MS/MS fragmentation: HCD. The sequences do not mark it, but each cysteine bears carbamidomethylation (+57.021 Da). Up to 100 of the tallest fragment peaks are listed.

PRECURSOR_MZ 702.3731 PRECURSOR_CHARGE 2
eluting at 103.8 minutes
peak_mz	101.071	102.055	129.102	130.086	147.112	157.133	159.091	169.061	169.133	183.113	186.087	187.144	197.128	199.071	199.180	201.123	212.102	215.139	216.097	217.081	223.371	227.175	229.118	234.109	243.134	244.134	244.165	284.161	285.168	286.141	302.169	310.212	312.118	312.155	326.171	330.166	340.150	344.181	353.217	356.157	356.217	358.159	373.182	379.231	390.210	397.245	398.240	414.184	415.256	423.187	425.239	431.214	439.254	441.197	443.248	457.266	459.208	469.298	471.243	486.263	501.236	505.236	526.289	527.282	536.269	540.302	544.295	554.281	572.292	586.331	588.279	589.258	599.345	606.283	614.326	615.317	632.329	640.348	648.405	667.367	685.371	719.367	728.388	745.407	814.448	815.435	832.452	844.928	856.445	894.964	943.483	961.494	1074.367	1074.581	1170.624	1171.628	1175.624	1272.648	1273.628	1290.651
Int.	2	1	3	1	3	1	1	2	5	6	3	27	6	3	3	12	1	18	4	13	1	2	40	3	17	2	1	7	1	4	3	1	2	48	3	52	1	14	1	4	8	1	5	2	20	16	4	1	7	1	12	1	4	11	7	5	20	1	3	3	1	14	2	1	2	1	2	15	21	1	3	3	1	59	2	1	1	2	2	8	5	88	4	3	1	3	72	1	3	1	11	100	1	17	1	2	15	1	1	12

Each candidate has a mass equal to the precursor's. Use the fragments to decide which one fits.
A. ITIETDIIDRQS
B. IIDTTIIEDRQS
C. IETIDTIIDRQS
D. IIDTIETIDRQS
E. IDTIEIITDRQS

Option E.

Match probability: 99%
Annotation:
ion	m/z
y2	234.11
y3	390.21
y4	505.24
y5	606.28
y6	719.37
y7	832.45
y8	961.49
y9	1074.58
y10	1175.62
y11	1290.65
b2	229.12
b3	330.17
b4	443.25
b5	572.29
b6	685.37
y2-H2O	216.10
y2-NH3	217.08
y3-NH3	373.18
y5-NH3	589.26
y7-H2O	814.45
y8-H2O	943.48
y11-H2O	1272.65
y11-NH3	1273.63
b3-H2O	312.16
b4-H2O	425.24
b5-H2O	554.28
b6-H2O	667.37
a2	201.12
a3	302.17
a4	415.26
a5	544.30
TI-CO internal	187.14
TI-H2O internal	197.13
II-CO internal	199.18
TI internal	215.14
II internal	227.18
IE internal	243.13
RQ internal	285.17
TIE-H2O internal	326.17
TIE internal	344.18
IEI internal	356.22
TIEI internal	457.27
DTIE internal	459.21
IEII internal	469.30
ITDR internal	486.26
imm Q	101.07
imm E	102.06